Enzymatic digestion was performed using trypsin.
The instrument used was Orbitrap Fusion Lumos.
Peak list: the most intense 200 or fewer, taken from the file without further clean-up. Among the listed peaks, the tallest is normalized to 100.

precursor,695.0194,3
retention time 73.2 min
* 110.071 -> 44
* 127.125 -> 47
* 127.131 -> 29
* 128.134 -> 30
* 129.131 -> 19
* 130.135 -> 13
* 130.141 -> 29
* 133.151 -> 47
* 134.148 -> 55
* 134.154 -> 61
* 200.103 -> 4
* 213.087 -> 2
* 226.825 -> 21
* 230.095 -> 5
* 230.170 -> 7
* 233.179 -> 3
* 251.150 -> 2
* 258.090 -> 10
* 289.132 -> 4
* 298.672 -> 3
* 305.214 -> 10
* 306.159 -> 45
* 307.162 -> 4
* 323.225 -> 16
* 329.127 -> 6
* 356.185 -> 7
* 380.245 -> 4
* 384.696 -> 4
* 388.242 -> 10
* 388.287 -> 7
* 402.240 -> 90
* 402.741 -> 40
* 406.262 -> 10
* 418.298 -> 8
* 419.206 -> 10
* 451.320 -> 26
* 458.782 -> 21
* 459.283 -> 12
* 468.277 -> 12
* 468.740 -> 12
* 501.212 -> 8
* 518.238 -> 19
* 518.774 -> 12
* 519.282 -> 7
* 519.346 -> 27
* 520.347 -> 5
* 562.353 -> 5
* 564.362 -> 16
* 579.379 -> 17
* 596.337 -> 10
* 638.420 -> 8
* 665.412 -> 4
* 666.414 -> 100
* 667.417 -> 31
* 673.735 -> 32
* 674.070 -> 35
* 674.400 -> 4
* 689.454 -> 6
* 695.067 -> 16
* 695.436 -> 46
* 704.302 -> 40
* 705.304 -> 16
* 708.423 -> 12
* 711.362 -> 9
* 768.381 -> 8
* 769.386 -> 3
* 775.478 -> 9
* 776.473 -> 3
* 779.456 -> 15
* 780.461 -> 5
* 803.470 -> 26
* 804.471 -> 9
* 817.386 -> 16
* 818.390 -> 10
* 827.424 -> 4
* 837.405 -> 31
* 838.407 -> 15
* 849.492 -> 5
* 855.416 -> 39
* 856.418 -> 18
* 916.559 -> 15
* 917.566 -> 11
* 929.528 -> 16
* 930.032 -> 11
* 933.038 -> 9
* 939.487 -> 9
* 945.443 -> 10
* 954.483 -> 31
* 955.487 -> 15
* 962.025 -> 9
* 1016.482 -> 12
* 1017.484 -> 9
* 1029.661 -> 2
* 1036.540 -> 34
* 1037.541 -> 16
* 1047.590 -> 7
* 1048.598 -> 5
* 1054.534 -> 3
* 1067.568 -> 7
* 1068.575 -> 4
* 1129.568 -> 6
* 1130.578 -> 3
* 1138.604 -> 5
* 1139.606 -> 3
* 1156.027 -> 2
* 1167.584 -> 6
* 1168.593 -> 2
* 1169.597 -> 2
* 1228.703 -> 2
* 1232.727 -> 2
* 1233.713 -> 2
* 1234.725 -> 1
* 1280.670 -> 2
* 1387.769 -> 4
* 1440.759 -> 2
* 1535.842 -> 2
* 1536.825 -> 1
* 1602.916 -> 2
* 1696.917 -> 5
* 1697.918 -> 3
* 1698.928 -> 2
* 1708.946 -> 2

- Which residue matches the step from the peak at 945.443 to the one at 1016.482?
  Difference 71.039, in line with alanine (A) (residue mass 71.037).

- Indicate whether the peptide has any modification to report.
  Yes. What should be reported: a TMTpro tag on the N-terminus.

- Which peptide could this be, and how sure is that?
  (+304.21)-YQDGSVLAQLGEPDMR
Match probability: 0.99

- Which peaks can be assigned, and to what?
  134.154	reporter
134.148	reporter
127.125	reporter
133.151	reporter
306.159	y2
704.302	y6
855.416	b5
837.405	b5-H2O
954.483	b6
128.134	reporter
130.141	reporter
127.131	reporter
129.131	reporter
518.238	y4
856.418	b5 isotope
705.304	y6 isotope
817.386	y7
955.487	b6 isotope
838.407	b5-H2O isotope
130.135	reporter
468.277	b1
1016.482	y9
818.390	y7 isotope
305.214	whole tag
945.443	y8
596.337	b2
711.362	b3
1017.484	y9 isotope
768.381	b4
501.212	y4-NH3
1067.568	b7
1129.568	y10
1138.604	b8
827.424	a5
307.162	y2 isotope
1068.575	b7 isotope
289.132	y2-NH3
769.386	b4 isotope
1130.578	y10 isotope
1139.606	b8 isotope

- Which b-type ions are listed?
  b1, b2, b3, b4, b5, b6, b7 and b8.

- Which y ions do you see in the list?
  y2, y4, y6, y7, y8, y9 and y10.

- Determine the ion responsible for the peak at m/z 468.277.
  The peak at m/z 468.277 belongs to b1, i.e. the first residue (Y), charge 1+.